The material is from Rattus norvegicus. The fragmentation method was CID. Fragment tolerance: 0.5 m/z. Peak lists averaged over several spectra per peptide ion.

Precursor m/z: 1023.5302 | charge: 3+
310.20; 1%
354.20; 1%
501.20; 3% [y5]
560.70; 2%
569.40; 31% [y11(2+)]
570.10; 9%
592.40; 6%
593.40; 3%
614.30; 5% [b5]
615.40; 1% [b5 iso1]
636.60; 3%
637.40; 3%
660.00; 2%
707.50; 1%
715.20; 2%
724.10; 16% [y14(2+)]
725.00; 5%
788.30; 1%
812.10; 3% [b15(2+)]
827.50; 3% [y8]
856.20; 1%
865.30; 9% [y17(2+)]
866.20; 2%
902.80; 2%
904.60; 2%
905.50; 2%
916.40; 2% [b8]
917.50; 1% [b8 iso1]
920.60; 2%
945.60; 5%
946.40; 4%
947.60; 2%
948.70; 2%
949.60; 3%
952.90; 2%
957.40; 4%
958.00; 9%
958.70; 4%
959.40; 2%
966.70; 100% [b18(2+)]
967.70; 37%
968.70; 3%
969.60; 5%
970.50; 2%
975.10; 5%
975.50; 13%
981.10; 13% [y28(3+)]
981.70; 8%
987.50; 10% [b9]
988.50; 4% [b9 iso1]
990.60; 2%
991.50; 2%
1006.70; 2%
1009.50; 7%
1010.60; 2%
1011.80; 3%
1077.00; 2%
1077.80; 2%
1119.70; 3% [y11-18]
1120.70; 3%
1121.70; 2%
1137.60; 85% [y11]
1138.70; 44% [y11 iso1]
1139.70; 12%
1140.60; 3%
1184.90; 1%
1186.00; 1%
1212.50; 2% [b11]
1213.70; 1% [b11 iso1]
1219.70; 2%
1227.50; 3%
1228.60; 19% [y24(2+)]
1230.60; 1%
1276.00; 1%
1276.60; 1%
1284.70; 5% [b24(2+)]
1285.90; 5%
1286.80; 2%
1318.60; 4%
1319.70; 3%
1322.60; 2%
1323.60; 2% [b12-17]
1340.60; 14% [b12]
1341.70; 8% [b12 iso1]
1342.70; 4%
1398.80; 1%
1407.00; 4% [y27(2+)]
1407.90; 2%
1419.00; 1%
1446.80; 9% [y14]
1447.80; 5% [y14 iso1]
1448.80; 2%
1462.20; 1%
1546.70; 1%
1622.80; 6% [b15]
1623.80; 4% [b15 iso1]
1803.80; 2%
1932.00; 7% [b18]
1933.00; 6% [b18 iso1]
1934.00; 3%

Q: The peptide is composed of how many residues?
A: Length: 29 residues.

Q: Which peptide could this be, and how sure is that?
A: {"KQELDSSQAPQQPGKPPDPGRPTQPGLSK": "confident, 99%"}

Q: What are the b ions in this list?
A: b5, b8, b9, b11, b12, b15, b18 and b24.

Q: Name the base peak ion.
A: m/z 966.70, ion b18(2+), the first 18 residues (KQELDSSQAPQQPGKPPD), charge 2+.

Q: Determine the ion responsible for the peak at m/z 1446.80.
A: That peak, m/z 1446.80, is y14: the last 14 residues (PPDPGRPTQPGLSK), charge 1+.